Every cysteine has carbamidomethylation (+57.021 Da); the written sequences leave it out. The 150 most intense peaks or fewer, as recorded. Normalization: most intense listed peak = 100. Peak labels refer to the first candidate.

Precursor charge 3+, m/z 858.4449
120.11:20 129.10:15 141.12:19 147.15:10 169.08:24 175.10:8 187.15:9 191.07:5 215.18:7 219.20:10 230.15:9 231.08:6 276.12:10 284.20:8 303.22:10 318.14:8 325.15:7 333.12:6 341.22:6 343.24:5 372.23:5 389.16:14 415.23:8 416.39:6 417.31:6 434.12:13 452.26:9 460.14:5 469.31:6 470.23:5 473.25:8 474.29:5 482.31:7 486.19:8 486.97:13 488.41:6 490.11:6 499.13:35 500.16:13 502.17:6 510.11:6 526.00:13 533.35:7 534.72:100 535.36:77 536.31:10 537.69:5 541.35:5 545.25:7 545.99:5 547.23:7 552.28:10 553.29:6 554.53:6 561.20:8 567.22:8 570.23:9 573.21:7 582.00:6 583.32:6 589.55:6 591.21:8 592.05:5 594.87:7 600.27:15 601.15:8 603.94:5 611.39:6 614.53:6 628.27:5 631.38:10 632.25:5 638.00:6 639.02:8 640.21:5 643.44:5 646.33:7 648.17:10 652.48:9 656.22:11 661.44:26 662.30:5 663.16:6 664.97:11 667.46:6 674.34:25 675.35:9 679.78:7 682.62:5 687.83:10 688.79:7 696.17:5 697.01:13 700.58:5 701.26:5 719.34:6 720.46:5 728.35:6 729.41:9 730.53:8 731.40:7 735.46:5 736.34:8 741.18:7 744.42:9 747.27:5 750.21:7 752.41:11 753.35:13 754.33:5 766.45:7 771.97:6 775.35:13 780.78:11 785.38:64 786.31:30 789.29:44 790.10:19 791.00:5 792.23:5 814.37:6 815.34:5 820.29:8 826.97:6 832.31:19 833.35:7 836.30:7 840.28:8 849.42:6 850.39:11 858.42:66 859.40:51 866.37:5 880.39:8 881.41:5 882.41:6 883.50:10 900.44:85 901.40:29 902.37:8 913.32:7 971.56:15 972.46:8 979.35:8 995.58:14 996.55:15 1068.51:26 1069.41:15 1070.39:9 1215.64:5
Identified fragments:
120.11 → Imm-F
175.10 → y1
230.15 → b2
303.22 → y2
460.14 → b4
486.19 → y9++
499.13 → y4
500.16 → y4 M+1
534.72 → y10++
561.20 → b5
583.32 → y5-NH3
600.27 → y5
601.15 → y5 M+1
652.48 → b12-H2O++
661.44 → b12++
674.34 → b6
675.35 → b6 M+1
687.83 → b13-H2O++
697.01 → b13++
728.35 → y6
744.42 → b14-H2O++
753.35 → b14++
775.35 → b7
785.38 → y7
786.31 → y7 M+1
814.37 → b8-H2O
832.31 → b8
833.35 → b8 M+1
882.41 → y8-H2O
900.44 → y8
901.40 → y8 M+1
971.56 → y9
972.46 → y9 M+1
1068.51 → y10
1069.41 → y10 M+1
Putative peptide: TKTETITGFQVDAIPAN[+0.9840]GQTPVQR
Assignment confidence: fairly high
Modifications: deamidation on N17 | Chemical formula: C111H181N31O39 | Calculated mass: 2572.3133 Da | Explained intensity: 39% | From protein: Fibronectin (Fn1, P11276) | Taxon: Mus musculus | Neutral mass: 2572.313 Da | Order not fixed by the main ion series: T1-K2, T3-E4, F9-D12, P21-V22

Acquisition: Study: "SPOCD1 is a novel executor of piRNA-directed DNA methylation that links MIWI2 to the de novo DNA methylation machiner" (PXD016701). Sample: Mus musculus. Recorded for this sample: material: foetal testis; time: embryonic day 16.5; genotype: wild type; treatment: benzonase; extract: anti-HA immunoprecipitation. Peptides were produced with trypsin as the protease. MS2 spectra: HCD, acquired on Orbitrap Fusion Lumos. Low-resolution MS/MS; allow 0.5 m/z on fragment masses.